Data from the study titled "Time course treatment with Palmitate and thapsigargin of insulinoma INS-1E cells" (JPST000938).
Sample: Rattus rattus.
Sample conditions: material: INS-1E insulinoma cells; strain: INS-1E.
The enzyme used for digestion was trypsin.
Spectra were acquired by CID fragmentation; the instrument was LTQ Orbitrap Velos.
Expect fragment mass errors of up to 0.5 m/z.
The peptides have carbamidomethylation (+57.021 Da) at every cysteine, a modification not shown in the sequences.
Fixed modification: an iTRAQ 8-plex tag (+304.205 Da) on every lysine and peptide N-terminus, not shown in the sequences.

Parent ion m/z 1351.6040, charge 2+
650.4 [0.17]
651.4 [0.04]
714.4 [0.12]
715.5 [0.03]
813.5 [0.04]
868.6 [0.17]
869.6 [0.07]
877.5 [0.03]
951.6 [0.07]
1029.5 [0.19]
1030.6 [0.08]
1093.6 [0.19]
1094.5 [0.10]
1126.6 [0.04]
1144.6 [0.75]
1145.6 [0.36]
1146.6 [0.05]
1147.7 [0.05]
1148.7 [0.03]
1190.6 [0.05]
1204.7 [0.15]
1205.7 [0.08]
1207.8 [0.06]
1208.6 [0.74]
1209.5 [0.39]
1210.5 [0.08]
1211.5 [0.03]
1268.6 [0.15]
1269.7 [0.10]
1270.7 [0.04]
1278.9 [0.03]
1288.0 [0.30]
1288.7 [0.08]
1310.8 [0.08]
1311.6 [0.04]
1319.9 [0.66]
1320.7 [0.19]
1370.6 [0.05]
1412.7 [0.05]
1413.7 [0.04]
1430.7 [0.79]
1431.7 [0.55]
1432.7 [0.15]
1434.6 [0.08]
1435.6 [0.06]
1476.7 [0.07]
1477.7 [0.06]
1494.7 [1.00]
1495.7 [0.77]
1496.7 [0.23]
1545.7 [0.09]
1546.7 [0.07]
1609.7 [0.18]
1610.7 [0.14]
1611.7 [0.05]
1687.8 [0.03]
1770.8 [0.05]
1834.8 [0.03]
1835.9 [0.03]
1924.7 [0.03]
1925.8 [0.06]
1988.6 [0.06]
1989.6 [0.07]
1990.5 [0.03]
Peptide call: M(+15.99)FDYTDDPEGPVM(+15.99)PGSHSVER
How sure: probable
Also possible: none
Mods: oxidation on M1 and oxidation on M13 | Elemental formula: C108[13C]7H172N29[15N]O41S2 | Intensity explained: 42% | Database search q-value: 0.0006 | Protein: Nuclear cap-binding protein subunit 1 (Ncbp1, Q56A27) | Location: 291-311 | Precursor neutral mass: 2701.193 Da | Residues whose order the peaks leave open: M1-Y4, T5-D6, P8-E9, G10-V12, P14-R21
Interpreted peaks: y6 or b3 (714.4) | y8 (868.6) | y8 M+1 (869.6) | b4 (877.5) | b6 (1093.6) | b6 M+1 (1094.5) | b7-H2O (1190.6) | b7 (1208.6) | b7 M+1 (1209.5) | y12 (1268.6) | y12 M+1 (1269.7) | b9 (1434.6) | b9 M+1 (1435.6) | y14-H2O (1476.7) | y14 (1494.7) | y14 M+1 (1495.7) | y15 (1609.7) | y15 M+1 (1610.7) | b12 (1687.8) | b13 (1834.8) | b13 M+1 (1835.9)